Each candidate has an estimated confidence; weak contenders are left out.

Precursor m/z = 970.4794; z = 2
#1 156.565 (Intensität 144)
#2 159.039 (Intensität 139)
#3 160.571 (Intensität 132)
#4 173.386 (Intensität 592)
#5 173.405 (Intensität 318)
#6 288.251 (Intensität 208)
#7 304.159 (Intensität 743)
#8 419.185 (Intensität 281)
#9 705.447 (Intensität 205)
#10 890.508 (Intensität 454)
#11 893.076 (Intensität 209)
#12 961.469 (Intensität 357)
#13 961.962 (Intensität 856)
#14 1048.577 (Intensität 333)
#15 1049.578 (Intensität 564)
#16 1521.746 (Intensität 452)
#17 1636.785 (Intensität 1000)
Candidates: {"RGYNIYSLAVAPTDDER": 0.60, "another sequence or form": 0.40}
Precursor neutral mass: 1938.944 Da
Annotation: y2 = 304.159, y3 = 419.185, precursor-H2O²⁺ = 961.469, precursor-NH3²⁺ = 961.962, b14 = 1521.746, b15 = 1636.785

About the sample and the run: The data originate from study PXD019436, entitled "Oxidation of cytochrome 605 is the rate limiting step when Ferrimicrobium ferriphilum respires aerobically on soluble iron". Sample origin: Ferrimicrobium acidiphilum DSM 19497. Sample conditions: run type: fraction series; strain: DSM 19497; material: cells; fraction: basic reverse phase fraction 10. Enzyme used for proteolysis: trypsin. Fragmentation was carried out by HCD, with Orbitrap Fusion as the instrument.